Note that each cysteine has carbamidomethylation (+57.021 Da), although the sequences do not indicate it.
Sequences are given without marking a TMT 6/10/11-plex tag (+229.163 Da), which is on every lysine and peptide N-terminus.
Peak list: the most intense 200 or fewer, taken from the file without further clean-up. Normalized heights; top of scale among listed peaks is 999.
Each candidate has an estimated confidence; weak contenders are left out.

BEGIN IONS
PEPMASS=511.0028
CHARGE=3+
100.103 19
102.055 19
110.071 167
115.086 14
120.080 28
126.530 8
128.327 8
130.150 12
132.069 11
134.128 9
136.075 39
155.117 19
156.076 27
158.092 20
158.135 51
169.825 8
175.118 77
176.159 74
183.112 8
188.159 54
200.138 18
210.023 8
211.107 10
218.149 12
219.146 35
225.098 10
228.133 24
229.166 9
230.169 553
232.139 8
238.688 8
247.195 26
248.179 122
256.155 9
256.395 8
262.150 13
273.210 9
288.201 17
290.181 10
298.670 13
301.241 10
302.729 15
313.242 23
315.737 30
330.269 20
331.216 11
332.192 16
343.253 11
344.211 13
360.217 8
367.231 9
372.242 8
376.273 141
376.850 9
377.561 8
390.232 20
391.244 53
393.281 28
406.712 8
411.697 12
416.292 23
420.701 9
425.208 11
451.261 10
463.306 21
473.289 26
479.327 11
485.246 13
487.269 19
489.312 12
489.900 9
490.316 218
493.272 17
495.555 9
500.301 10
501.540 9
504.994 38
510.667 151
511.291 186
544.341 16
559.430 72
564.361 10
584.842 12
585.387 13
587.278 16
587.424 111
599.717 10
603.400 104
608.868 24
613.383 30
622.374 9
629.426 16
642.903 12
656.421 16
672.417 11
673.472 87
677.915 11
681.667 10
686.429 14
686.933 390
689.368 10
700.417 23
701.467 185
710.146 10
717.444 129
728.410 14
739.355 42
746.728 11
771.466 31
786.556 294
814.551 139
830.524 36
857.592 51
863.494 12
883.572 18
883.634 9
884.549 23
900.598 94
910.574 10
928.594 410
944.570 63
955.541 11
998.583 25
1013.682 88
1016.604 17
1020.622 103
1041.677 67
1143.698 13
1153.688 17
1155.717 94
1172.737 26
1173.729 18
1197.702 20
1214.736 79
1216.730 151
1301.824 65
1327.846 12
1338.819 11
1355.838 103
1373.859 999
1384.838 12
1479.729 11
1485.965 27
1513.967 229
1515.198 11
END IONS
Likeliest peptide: KNLNINK 0.99
Calculated monoisotopic mass: 1529.9862 Da
Intensity explained: 39%
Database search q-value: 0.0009
From protein: Succinate--CoA ligase [ADP/GDP-forming] subunit alpha, mitochondrial (NEMVEDRAFT_v1g246109, A7SLY9)
Protein positions: 28-34
Observed mass: 1529.987 Da
Order taken from the database: none
Fragment ions:
376.273  y1
490.316  y2
603.400  y3
717.444  y4
830.524  y5
944.570  y6
587.424  b1
701.467  b2
814.551  b3
928.594  b4
1041.677  b5
1155.717  b6
473.289  y2-17
585.387  y3-18
700.417  y4-17
910.574  b4-18
559.430  a1
673.472  a2
786.556  a3
900.598  a4
1013.682  a5
504.994  p-18^3
230.169  intact tag

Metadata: The sample originates from Nematostella vectensis. The sample: material: decellularized mesoglea (extracellular matrix). Protease: trypsin. Recorded on Q Exactive.